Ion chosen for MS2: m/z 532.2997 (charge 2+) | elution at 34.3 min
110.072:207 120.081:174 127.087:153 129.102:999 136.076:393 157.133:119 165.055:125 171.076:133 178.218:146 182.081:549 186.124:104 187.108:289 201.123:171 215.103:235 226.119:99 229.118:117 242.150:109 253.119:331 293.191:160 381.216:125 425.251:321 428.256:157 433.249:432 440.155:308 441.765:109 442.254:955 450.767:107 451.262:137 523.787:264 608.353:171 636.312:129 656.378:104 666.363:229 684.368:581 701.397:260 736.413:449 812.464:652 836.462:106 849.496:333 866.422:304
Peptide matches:
  DVIQARKAY | 0.99
Modified residues: none
Mass error: +2.5 ppm
Matched intensity: 39%
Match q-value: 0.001
Protein: Nebulin (NEB, P20929)
Protein's organism: Homo sapiens
Stretches of unproven order: D1-V2, A5-R6
Fragment matches: {"y1": 182.081, "y6": 736.413, "b8-NH3^2": 433.249, "immonium Y": 136.076, "y7": 849.496, "y2": 253.119, "y7^2": 425.251, "a2": 187.108, "parent-NH3^2": 523.787, "b2": 215.103, "b6-NH3": 666.363, "y5": 608.353, "y3": 381.216, "b8^2": 441.765}

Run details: This sample is of Homo sapiens origin. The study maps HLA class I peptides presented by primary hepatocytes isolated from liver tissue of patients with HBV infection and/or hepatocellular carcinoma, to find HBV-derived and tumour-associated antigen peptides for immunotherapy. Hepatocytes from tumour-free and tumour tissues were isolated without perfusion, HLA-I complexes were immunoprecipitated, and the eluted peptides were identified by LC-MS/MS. HLA-I immunoprecipitation from isolated hepatocytes; peptides eluted with 0.15% TFA, 10 kDa filtered, C18/HLB desalted; nanoLC (50 cm C18, 2 h gradient) on Orbitrap Fusion Lumos, positive mode, DDA with HCD fragmentation. Experimental condition: extract: HLA-I bound peptides (immunoprecipitation). Which protease was used? None; the peptides were measured undigested. Fragment spectra were generated by HCD and measured on Orbitrap Fusion Lumos.